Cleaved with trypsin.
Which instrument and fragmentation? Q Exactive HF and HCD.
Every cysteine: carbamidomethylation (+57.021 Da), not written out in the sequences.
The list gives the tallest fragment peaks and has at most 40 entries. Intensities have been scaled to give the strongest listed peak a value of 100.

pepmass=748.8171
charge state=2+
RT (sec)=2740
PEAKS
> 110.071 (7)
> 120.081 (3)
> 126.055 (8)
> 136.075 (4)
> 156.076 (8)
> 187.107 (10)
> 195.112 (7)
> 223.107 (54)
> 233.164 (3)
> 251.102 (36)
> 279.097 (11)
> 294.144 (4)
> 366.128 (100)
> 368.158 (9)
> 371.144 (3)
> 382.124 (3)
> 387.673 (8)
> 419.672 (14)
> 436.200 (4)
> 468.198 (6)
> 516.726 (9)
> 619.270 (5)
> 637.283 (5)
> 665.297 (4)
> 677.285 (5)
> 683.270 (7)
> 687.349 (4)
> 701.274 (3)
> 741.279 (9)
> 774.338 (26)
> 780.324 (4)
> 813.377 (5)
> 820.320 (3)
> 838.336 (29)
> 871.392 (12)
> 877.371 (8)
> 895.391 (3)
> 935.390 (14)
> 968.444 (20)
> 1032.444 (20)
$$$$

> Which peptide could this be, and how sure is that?
SYDVPPPPM[Oxidation]EPDH
How sure: 0.95

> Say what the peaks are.
y1 (156.076) | y3 (368.158) | y6 (741.279) | y6++ (371.144) | y7 (838.336) | y7++ (419.672) | y8 (935.390) | y8++ (468.198) | y9 (1032.444) | y9++ (516.726) | b2 (251.102) | b3 (366.128) | y6-CH4SO (677.285) | y7-CH4SO (774.338) | y7-H2O (820.320) | y7-CH4SO++ (387.673) | y8-CH4SO (871.392) | y8-CH4SO++ (436.200) | y9-CH4SO (968.444) | a2 (223.107) | internal-PP (195.112) | internal-YD (279.097) | internal-PPPPM[Oxidation]E (665.297) | internal-PPM[Oxidation]EPD (683.270) | H immonium (110.071) | Y immonium (136.075)

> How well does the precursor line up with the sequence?
The computed m/z is 748.8217; the error is therefore -6.2 ppm.

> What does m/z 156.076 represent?
The ion y1 accounts for m/z 156.076: the last residue (H), charge 1+.

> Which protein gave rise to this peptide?
Probable phosphoglycerate mutase 4 (PGAM4, Q8N0Y7), residues 118 to 130 (shared; other genes: 1).

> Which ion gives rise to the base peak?
m/z 366.128 represents b3, namely the first 3 residues (SYD), charge 1+.